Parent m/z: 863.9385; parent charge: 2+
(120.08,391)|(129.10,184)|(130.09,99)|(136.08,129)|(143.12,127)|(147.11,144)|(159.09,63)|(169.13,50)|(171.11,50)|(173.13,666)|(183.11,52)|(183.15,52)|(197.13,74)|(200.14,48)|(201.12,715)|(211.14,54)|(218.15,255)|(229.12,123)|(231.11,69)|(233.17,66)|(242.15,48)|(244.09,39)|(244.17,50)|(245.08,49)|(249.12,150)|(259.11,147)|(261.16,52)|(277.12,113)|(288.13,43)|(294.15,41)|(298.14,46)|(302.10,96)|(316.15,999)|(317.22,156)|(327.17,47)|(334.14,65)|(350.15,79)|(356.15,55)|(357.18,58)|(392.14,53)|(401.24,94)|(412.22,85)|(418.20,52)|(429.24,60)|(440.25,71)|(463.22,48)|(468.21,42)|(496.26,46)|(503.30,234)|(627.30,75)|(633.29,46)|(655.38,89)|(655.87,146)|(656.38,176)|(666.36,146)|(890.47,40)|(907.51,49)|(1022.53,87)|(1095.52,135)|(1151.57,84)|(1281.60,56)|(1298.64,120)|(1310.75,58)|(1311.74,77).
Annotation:
imm(F) 120.08
y1-H2O 129.10
y1-NH3 130.09
imm(Y) 136.08
int VA-CO 143.12
y1 147.11
imm(W) 159.09
int VA 171.11
a2 173.13
b2-H2O 183.11
y2-H2O 200.14
b2 201.12
y2 218.15
int LD 229.12
int IF-CO 233.17
int QL 242.15
int DQ 244.09
int ED 245.08
int FE-CO 249.12
int FE-H2O 259.11
int IF 261.16
int FE 277.12
b3-H2O 298.14
b3 316.15
y3 317.22
int YW 350.15
int DQL 357.18
a4 401.24
b4 429.24
y4 503.30
y5 666.36
y7-NH3 890.47
y7 907.51
y8 1022.53
y9 1151.57
y10 1298.64
Sequence: SLDIFEDQLYWVAK
Est. probability: 0.99
Elemental formula: C82H119N17O24
Calculated mass: 1725.8614 Da
Error: +0.6 ppm
Intensity explained: 75%
Protein match: Low-density lipoprotein receptor-related protein 2 (Lrp2, A2ARV4)
Location: 4278-4291
Protein's organism: Mus musculus
Measured neutral mass: 1725.862 Da
Specificity: one end was not made by the enzyme

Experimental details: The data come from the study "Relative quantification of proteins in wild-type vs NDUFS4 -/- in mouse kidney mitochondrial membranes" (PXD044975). The material is from Mus musculus. Kidney mitochondrial membranes (20 µg) digested with trypsin in 0.5% deoxycholate for 48 h; deoxycholate removed by ethyl acetate extraction; nano C18 reverse-phase LC, 84 min gradient; Q Exactive Plus, HCD top-10 DDA, label-free. Sample details: material: kidney mitochondrial membranes; genotype: wild type; health: healthy; time: age 4-5 weeks. The digesting enzyme was trypsin. Fragmentation | HCD.